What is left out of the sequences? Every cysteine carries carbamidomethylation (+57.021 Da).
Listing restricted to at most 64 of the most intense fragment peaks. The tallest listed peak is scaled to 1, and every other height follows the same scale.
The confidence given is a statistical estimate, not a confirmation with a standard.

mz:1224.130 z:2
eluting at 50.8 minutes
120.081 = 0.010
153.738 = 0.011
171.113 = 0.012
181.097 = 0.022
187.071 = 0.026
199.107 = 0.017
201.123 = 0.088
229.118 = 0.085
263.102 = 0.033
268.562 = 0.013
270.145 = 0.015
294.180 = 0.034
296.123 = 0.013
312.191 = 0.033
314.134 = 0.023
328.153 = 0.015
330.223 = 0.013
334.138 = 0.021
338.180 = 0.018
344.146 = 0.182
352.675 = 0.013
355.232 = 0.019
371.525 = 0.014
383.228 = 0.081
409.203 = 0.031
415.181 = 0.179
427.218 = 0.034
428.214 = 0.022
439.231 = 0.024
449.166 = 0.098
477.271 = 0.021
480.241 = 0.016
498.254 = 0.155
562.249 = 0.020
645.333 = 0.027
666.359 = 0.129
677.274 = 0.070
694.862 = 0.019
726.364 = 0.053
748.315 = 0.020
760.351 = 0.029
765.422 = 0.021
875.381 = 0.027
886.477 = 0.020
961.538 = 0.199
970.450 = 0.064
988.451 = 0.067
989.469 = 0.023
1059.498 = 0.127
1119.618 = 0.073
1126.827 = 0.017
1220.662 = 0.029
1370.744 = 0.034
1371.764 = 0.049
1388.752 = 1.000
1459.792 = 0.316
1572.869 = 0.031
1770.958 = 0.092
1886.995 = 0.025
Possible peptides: {"DIDAFDPTLAPATGTPVVGGLTYR": 0.99}
Modified residues: none | Intensity explained: 85% | From protein: Arginase-2, mitochondrial (ARG2, P78540) | Protein positions: 251-274 | Measured neutral mass: 2446.245 Da | Order taken from the database: D1-I2, P7-T8, P11-A12, G14-T15, P16-V17, G19-L21, Y23-R24
Peaks accounted for: y2 at 338.180; y3 at 439.231; y6 at 666.359; y7 at 765.422; y9 at 961.538; y11 at 1119.618; y12 at 1220.662; y14 at 1388.752; y15 at 1459.792; y16 at 1572.869; y18 at 1770.958; b2 at 229.118; b3 at 344.146; b4 at 415.181; b5 at 562.249; b6 at 677.274; b8 at 875.381; b9 at 988.451; b10 at 1059.498; y14-18 at 1370.744; b9-18 at 970.450; a2 at 201.123; internal GL at 171.113; internal PT-18 at 181.097; internal DA at 187.071; internal PT at 199.107; internal FD at 263.102; internal PAT at 270.145; internal PTL-18 at 294.180; internal DPT-18 at 296.123; internal PTL at 312.191; internal DPT at 314.134; internal DAF at 334.138; internal PTLA at 383.228; internal DPTL at 427.218; internal PATGT at 428.214; internal DAFD at 449.166; F immonium at 120.081

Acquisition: The sample was taken from Homo sapiens. The spectra were recorded with HCD fragmentation.